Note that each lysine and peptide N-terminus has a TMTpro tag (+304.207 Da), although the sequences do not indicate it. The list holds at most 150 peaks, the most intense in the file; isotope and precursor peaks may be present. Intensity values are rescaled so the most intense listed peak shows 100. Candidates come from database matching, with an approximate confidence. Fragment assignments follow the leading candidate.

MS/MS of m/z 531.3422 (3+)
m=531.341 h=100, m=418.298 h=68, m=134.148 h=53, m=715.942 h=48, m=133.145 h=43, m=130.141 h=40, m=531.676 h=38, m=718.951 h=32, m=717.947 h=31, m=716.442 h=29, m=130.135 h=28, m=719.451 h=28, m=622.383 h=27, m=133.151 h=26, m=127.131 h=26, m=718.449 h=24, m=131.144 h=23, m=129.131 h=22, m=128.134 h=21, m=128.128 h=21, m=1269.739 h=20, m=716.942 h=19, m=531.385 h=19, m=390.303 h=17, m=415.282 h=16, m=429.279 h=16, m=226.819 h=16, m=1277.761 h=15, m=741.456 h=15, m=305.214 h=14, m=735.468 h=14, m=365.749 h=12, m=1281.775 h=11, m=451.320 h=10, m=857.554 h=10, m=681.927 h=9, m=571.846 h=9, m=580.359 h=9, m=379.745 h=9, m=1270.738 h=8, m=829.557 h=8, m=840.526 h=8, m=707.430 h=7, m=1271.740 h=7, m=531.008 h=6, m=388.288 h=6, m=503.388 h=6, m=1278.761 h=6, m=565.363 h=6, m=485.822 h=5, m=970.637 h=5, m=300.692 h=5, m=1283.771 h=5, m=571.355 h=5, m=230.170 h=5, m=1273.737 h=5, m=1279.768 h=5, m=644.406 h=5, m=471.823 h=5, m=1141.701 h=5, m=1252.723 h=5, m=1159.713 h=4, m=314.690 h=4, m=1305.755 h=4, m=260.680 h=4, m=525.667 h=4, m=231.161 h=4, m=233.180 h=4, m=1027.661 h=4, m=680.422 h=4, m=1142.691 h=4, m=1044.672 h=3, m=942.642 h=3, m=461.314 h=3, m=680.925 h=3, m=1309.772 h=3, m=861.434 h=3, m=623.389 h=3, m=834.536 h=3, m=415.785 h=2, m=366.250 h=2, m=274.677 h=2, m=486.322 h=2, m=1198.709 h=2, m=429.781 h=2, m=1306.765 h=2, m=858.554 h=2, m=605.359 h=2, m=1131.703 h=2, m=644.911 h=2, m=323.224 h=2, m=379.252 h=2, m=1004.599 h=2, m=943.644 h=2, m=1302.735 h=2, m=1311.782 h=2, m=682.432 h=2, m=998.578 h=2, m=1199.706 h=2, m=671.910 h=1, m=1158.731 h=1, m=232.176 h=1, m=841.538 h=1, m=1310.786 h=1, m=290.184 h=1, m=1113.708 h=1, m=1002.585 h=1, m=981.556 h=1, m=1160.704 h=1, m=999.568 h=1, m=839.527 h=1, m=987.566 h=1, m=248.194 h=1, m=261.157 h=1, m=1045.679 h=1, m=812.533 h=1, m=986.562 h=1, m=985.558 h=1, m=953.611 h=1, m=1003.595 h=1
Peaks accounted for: 451.320 y(1) +K, 565.363 y(2) +N, 622.383 y(3) +G, 735.468 y(4) +L, 834.536 y(5) +V, 1044.672 y(7) +PL, 1131.703 y(8) +S, 461.314 b(1) +R, 231.161 b(1)^2+, 274.677 b(2)^2+ +S, 379.745 b(4)^2+ +PL, 857.554 b(5) +V, 429.279 b(5)^2+, 970.637 b(6) +L, 485.822 b(6)^2+, 1027.661 b(7) +G, 1141.701 b(8) +N, 571.355 b(8)^2+, 605.359 y(3)-NH3, 314.690 b(3)-NH3^2+, 741.456 b(4)-NH3, 840.526 b(5)-NH3, 953.611 b(6)-NH3, 829.557 a(5), 942.642 a(6), 1113.708 a(8), 525.667 prec-NH3^3+, 531.341 prec^3+, 305.214 intact tag, 127.131 reporter ion, 128.128 reporter ion, 128.134 reporter ion, 129.131 reporter ion, 130.135 reporter ion, 130.141 reporter ion, 131.144 reporter ion, 133.145 reporter ion, 133.151 reporter ion, 134.148 reporter ion, 429.781 b(5)^2+ isotope, 486.322 b(6)^2+ isotope, 531.676 prec^3+ isotope, 623.389 y(3) isotope, 858.554 b(5) isotope, 943.644 a(6) isotope, 1045.679 y(7) isotope
Ranked matches:
1. RSPLVLGNK [firm]
Formula: C59[13C]14H128N16[15N]4O18
Calculated mass: 1591.0067 Da
Share of listed intensity explained: 52%
Protein: Molybdopterin oxidoreductase (Bd1609, Q6MML8)
Measured neutral mass: 1591.005 Da

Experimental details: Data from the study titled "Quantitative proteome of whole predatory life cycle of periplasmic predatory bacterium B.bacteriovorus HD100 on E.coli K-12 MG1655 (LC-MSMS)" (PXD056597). The analysed material came from Bdellovibrio bacteriovorus HD100. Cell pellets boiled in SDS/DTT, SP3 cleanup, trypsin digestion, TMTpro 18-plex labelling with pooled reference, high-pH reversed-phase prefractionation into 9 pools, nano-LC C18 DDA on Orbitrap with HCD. The sample: strain: HD100 and K-12 MG1655; material: cell pellet; genotype: wild type; medium: Ca/HEPES buffer. Proteins were cut into peptides with trypsin. Acquisition instrument: Orbitrap Fusion Lumos.